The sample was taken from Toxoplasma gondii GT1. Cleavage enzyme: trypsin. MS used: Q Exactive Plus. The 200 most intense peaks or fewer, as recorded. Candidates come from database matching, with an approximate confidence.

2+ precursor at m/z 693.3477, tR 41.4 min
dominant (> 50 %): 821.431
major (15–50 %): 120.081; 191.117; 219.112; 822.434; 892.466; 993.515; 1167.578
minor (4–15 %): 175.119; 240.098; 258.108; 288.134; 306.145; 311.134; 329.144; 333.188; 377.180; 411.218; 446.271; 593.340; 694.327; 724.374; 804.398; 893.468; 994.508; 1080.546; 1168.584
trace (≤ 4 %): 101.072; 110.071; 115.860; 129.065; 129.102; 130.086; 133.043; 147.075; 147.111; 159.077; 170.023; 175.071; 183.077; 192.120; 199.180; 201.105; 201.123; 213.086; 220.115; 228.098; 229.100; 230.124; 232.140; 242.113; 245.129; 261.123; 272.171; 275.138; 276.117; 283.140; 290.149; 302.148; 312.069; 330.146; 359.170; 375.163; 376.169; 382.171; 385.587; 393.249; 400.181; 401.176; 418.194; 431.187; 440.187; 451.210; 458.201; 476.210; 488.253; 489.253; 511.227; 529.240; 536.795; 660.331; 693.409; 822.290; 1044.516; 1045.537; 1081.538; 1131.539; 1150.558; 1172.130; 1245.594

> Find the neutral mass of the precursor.
Multiplying (m/z − 1.00728) by 2 gives a neutral mass of 1384.681 Da.

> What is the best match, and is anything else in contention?
  FASSTAPMFITGR, high

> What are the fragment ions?
175.12 y1, 232.14 y2, 333.19 y3, 446.27 y4, 593.34 y5, 724.37 y6, 821.43 y7, 411.22 y7++, 892.47 y8, 993.52 y9, 1080.55 y10, 1167.58 y11, 219.11 b2, 306.15 b3, 804.40 y7-NH3, 488.25 y9-H2O++, 1150.56 y11-NH3, 201.11 b2-H2O, 288.13 b3-H2O, 375.16 b4-H2O, 476.21 b5-H2O, 191.12 a2, 147.08 internal-SS-CO, 159.08 internal-AS, 175.07 internal-SS, 229.10 internal-PM, 258.11 internal-SST-H2O, 276.12 internal-SST, 376.17 internal-PMF, 489.25 internal-PMFI, 120.08 immonium F, 192.12 a2 iso1, 220.12 b2 iso1, 822.43 y7 iso1, 893.47 y8 iso1, 1168.58 y11 iso1

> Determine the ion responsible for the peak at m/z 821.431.
m/z 821.431 = y7; the last 7 residues (PMFITGR), charge 1+.

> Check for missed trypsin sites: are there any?
Missed sites: 0.

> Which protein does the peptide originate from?
Nucleoside-triphosphatase 2 (NTP1, Q27895), residues 480 to 492.

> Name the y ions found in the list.
y1, y2, y3, y4, y5, y6, y7, y8, y9, y10 and y11.